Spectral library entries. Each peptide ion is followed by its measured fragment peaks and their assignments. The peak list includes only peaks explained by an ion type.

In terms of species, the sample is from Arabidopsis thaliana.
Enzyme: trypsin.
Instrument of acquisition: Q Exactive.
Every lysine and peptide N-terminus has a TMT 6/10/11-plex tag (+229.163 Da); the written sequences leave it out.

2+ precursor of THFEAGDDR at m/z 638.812
120.0811:19[immonium F] 158.0925:15[y1-NH3] 175.1190:74[y1]
230.1702:50[tag ion] 257.1396:12[int. HF-CO] 273.1194:19[y2-NH3]
277.1186:6[int. FE] 285.1346:17[int. HF] 290.1460:100[y2]
303.2230:16[a1] 331.2180:30[b1] 372.6981:8[b4²⁺]
396.1672:10[y7-H2O²⁺] 414.1755:5[int. HFE] 440.2822:16[a2]
450.2669:5[b2-H2O] 468.2772:41[b2] 533.2319:20[y5]
587.3507:13[a3] 615.3459:13[b3] 662.2740:10[y6]
716.3924:6[a4] 744.3879:14[b4] 809.3428:20[y7]
946.4005:12[y8] 987.4769:7[b7]
Certainty: 99%

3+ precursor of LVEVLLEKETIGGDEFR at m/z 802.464
120.0810:15[immonium F] 175.1192:35[y1] 230.1703:100[tag ion]
315.2599:11[a1] 322.1878:33[y2] 343.2543:45[b1]
442.3235:12[b2] 451.2315:33[y3] 571.3665:32[b3]
670.4338:33[b4] 783.5170:13[b5] 978.0834:10[b14²⁺]
Certainty: 99%

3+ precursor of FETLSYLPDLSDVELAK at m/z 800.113
120.0809:12[immonium F] 136.0758:59[immonium Y] 185.0919:22[int. PD-CO]
201.1239:9[int. LS] 211.1438:8[int. LP] 213.0873:52[int. PD]
229.1184:7[int. DL] 230.1702:84[tag ion] 326.1705:20[int. LPD]
376.2758:72[y1] 377.2394:8[b1] 447.3129:61[y2]
506.2811:25[b2] 528.2292:9[int. PDLSD] 560.3990:47[y3]
607.3297:32[b3] 689.4379:36[y4] 720.4115:38[b4]
771.4796:7[y5-NH3] 788.5076:22[y5] 789.4357:48[b5-H2O]
807.4445:100[b5] 942.5136:23[a6] 952.4967:28[b6-H2O]
970.5040:45[b6] 1083.5906:27[b7] 1103.6434:7[y8]
Certainty: 99%